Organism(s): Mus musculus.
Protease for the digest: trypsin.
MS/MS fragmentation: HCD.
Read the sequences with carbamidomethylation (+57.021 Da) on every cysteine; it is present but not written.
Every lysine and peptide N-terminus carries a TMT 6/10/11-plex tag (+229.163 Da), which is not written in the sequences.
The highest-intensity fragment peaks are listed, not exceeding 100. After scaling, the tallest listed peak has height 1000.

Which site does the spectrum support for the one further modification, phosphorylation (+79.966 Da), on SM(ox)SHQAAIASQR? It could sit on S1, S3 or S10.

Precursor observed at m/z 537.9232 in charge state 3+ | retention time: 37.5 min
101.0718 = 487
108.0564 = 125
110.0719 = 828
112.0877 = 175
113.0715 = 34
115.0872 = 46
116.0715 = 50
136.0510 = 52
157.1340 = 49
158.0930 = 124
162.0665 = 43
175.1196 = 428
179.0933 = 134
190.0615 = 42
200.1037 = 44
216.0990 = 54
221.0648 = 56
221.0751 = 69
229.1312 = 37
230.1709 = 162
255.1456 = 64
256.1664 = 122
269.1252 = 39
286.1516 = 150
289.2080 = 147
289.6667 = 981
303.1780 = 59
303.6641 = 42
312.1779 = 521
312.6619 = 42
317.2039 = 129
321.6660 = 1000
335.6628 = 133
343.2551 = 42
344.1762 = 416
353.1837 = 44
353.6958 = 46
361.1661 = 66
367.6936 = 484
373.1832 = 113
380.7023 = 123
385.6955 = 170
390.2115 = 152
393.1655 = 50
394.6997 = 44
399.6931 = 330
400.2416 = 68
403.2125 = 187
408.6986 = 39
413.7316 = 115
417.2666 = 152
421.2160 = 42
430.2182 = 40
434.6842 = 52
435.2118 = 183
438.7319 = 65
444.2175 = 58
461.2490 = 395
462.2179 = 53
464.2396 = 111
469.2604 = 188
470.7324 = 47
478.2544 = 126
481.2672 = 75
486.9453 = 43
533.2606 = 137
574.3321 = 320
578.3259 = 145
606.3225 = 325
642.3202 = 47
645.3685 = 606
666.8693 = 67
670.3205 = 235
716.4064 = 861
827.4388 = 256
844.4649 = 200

When tested against b1 at 317.2039 and b2 at 464.2396, the placement at S3 holds and the placement at S1 does not. Checked against y4 at 461.2490, y6 at 645.3685 and y7 at 716.4064: S3 fits, no fit for S10. SM(ox)S(ph)HQAAIASQR, modified at S3.

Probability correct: 0.99
Fragment annotation:
716.4064	y7
110.0719	imm(H)
645.3685	y6
101.0718	imm(Q)
175.1196	y1
461.2490	y4
399.6931	b5-H3PO4^2
574.3321	y5
827.4388	y8-NH3
670.3205	b4-H3PO4
844.4649	y8
435.2118	b6-H3PO4^2
112.0877	imm(R-NH3)
230.1709	whole tag
390.2115	y3
286.1516	y2-NH3
289.2080	a1
533.2606	b3-H3PO4
335.6628	b4-H3PO4^2
317.2039	b1
158.0930	y1-NH3
256.1664	internal-AAI
413.7316	y8-H2O^2
373.1832	y3-NH3
464.2396	b2
400.2416	b2-CH4SO
303.1780	y2
444.2175	y4-NH3
216.0990	internal-SQ
470.7324	b7-H3PO4^2
200.1037	internal-QA